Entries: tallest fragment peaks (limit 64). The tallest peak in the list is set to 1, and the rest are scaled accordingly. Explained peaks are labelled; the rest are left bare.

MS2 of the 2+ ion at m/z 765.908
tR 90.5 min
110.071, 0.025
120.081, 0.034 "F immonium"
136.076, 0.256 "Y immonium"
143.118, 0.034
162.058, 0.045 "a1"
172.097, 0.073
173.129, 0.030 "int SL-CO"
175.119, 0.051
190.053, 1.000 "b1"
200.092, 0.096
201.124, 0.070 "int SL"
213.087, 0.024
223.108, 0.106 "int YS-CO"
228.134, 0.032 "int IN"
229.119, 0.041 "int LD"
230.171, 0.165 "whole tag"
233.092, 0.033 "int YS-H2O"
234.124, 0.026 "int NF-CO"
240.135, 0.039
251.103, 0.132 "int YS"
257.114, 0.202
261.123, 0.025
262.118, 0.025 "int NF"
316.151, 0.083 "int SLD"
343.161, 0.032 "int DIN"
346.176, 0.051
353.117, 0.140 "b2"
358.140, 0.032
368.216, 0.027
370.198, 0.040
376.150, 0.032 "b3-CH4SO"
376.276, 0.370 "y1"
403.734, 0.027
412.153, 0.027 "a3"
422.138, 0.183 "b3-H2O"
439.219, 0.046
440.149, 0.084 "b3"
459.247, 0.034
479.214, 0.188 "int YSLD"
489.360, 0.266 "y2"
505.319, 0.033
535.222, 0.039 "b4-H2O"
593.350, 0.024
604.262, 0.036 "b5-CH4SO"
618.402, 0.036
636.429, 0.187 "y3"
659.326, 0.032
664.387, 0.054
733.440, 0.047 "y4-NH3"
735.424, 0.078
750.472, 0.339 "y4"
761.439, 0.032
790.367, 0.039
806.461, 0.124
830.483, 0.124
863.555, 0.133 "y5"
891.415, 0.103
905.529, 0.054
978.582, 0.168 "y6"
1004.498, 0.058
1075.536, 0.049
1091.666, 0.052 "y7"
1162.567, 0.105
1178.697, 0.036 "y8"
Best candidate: [Acetyl]-M[Oxidation]YSLDINFLK[TMT6plex]
How sure: very strong, 99%
Modified residues: acetylation on the N-terminus, oxidation on M1 and a TMT 6/10/11-plex tag on K10; Cleavages seen: 9 of 9; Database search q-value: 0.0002; Residues whose order the peaks leave open: none
Another precursor seems to contribute: [TMT6plex]-SYLAAAVQMTSLPDLEK[TMT6plex]/3 at m/z 765.76, with y2 505.319, b3 593.350, y3 618.402, b4 664.387, b5 735.424, b6 806.461, y5 830.483, b7 905.529

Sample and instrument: The sample was sourced from Synechococcus elongatus PCC 7942 = FACHB-805. The study asks how the circadian clock controls glycogen metabolism in the cyanobacterium Synechococcus elongatus PCC 7942, focusing on rhythmic condensation of glycogen synthase GlgA. Cells collected at dawn and dusk were separated into insoluble pellet and soluble supernatant fractions, and their proteomes were compared by TMT-labelled quantitative proteomics. The sample: strain: PCC 7942; time: dawn; extract: soluble supernatant fraction. The peptides result from digestion with trypsin. Measured on Orbitrap Fusion Lumos (HCD).